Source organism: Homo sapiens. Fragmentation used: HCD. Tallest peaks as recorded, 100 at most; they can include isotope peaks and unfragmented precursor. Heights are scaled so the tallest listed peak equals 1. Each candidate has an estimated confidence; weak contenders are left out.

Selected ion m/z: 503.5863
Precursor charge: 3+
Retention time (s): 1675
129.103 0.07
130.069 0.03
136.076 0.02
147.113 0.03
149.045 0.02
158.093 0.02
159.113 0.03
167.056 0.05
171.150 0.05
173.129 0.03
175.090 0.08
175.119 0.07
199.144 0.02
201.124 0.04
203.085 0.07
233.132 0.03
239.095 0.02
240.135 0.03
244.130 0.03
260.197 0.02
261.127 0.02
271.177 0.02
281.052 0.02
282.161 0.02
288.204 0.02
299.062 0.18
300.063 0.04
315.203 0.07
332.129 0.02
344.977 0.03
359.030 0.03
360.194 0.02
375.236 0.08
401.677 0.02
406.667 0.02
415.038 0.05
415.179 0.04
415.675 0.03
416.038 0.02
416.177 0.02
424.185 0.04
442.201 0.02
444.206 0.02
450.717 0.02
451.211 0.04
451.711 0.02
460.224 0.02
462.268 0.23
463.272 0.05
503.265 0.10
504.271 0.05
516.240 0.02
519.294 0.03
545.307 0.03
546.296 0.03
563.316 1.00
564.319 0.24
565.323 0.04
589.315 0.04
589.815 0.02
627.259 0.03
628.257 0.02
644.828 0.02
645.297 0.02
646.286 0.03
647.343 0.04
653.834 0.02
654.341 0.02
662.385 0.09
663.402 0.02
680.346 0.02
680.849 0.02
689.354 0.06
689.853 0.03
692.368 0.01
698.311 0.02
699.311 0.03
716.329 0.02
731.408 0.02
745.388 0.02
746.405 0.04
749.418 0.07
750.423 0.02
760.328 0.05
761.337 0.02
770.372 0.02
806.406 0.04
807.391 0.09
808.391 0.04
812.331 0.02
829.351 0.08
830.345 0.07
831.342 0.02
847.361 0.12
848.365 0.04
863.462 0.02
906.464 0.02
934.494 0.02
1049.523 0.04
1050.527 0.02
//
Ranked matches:
* MAEKDANSVTSSLR: 0.99
Modifications: none
Error: +4.6 ppm
Intensity explained: 63%
Measured neutral mass: 1507.737 Da
What each peak is:
158.093 → y1-NH3
173.129 → internal-VT-CO
175.090 → a2
175.119 → y1
201.124 → internal-VT
203.085 → b2
244.130 → internal-KD
271.177 → y2-NH3
282.161 → y5^2
288.204 → y2
332.129 → b3
375.236 → y3
415.179 → b8-H2O^2
415.675 → b8-NH3^2
416.177 → b8-NH3^2 iso1
424.185 → b8^2
460.224 → b4
462.268 → y4
463.272 → y4 iso1
545.307 → y5-H2O
563.316 → y5
564.319 → y5 iso1
565.323 → y5 iso2
589.315 → y11^2
589.815 → y11^2 iso1
644.828 → y12-H2O^2
646.286 → b6
653.834 → y12^2
654.341 → y12^2 iso1
662.385 → y6
680.346 → y13-H2O^2
680.849 → y13-H2O^2 iso1
689.354 → y13^2
689.853 → y13^2 iso1
731.408 → y7-H2O
749.418 → y7
750.423 → y7 iso1
760.328 → b7
761.337 → b7 iso1
829.351 → b8-H2O
847.361 → b8
848.365 → b8 iso1
863.462 → y8
934.494 → y9
1049.523 → y10
1050.527 → y10 iso1